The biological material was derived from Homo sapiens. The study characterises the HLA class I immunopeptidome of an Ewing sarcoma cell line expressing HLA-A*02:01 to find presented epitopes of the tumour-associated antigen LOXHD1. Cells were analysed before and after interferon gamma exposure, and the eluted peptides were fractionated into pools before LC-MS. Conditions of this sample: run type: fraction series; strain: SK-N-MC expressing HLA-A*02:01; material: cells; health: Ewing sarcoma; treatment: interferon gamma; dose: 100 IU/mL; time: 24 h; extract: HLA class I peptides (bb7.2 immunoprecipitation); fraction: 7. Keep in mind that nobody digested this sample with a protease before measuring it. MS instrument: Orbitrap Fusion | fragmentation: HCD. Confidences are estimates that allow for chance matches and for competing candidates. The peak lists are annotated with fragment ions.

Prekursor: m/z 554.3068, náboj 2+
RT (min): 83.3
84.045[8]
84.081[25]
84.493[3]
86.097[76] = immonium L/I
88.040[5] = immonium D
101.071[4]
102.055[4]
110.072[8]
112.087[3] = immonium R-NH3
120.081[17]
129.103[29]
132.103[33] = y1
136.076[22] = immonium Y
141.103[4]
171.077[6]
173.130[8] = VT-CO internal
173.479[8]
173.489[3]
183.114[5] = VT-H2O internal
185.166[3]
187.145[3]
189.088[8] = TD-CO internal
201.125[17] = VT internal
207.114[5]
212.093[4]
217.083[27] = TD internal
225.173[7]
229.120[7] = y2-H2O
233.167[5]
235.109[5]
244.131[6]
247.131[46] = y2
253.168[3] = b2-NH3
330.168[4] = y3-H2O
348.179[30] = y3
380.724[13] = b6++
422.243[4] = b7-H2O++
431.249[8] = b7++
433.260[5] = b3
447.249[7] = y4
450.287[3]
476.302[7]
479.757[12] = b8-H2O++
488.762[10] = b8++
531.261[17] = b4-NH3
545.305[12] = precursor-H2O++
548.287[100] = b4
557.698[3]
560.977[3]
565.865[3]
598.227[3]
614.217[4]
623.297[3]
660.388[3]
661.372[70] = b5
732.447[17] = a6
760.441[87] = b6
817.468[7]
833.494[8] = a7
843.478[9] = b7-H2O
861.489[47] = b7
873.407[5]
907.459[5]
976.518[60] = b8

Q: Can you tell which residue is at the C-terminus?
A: Leucine or isoleucine, L/I.

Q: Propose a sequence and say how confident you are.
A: RLYDIVTDL 99%

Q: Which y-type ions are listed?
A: y1, y2, y3 and y4.

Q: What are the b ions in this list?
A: b3, b4, b5, b6, b7 and b8.

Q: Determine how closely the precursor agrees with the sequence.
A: Theoretical m/z = 554.3059, thus error = +1.7 ppm.

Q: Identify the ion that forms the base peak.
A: It is b4 at m/z 548.287: the first 4 residues (RLYD), charge 1+.